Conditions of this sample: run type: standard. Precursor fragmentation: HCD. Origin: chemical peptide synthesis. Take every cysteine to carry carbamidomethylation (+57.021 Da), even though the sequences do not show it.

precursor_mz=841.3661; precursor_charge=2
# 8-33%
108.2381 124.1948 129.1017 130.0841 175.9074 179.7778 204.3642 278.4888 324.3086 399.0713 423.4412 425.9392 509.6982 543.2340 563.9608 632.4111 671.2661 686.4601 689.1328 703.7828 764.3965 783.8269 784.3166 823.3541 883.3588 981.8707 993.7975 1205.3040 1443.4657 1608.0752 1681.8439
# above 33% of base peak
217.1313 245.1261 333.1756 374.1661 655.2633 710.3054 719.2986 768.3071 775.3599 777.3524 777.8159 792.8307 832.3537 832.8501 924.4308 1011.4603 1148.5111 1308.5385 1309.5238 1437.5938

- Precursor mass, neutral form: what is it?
  Result 1680.718 Da; calc: (m/z − 1.00728) × 2.

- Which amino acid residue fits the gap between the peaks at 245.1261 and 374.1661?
  Here the gap is 129.0400, a match for glutamate (E) with its residue mass of 129.0426.

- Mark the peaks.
  y3 +GEK at 333.1756 | y7 at 764.3965 | y8 +C at 924.4308 | y9 +S at 1011.4603 | y10 +H at 1148.5111 | y11 +C at 1308.5385 | y12 +E at 1437.5938 | y12 2+ at 719.2986 | y13 2+ +F at 792.8307 | b2 +PF at 245.1261 | b3 +E at 374.1661 | b5 +CH at 671.2661 | b12 2+ at 703.7828 | b13 2+ +E at 768.3071 | y1-H2O at 129.1017 | y1-NH3 at 130.0841 | y12-H2O 2+ at 710.3054 | y13-H2O 2+ at 783.8269 | y13-NH3 2+ at 784.3166 | a2 at 217.1313 | prec-H2O 2+ at 832.3537 | prec-NH3 2+ at 832.8501

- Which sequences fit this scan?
  PFECHSCGRAFGEK [99%]

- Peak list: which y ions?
  y3, y7, y8, y9, y10, y11, y12 and y13.

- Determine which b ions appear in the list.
  b2, b3, b5, b12 and b13.

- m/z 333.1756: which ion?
  Ion: y3. m/z: 333.1756. Corresponds to the last 3 residues (GEK), charge 1+.

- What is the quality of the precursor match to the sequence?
  theoretical_mz=841.3641; error=+2.3 ppm.